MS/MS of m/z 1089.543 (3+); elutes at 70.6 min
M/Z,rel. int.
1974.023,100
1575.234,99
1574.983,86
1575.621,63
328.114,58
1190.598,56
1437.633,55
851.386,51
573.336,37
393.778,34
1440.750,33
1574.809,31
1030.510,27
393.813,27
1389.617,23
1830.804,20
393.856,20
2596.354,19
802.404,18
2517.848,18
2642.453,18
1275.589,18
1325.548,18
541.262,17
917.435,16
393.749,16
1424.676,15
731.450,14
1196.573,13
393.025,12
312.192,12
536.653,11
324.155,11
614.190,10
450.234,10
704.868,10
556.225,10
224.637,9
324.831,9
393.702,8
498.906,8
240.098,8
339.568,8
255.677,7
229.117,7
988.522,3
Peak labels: y7+ at 731.450; y11+ at 1190.598; y13+ +HL at 1440.750; y18+ at 1974.023; b2+ +[-17.0265]-QQ at 240.098; b4+ +PI at 450.234; b8+ at 851.386; b12-H2O+ at 1275.589; b19-NH3++ at 1030.510; internal PIT at 312.192; internal PPE at 324.155; internal PITDN at 541.262
Assignment: [-17.0265]-QQPITDNAEVDVPPEPIHLSQEDIVSSAVR (low)
Neutral mass: 3265.607 Da
Another precursor seems to contribute: IIGNINDHDC[+57.0215]DGIPDDIDEDIDNDGLLDR (3+, m/z 1089.48): y5+ at 573.336; y7+ at 802.404; y8+ at 917.435; y12+ at 1389.617; b13+ at 1437.633

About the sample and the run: Material from Schistosoma mansoni was analysed. Digest: trypsin. The mass spectrometer used for acquisition was Q Exactive HF.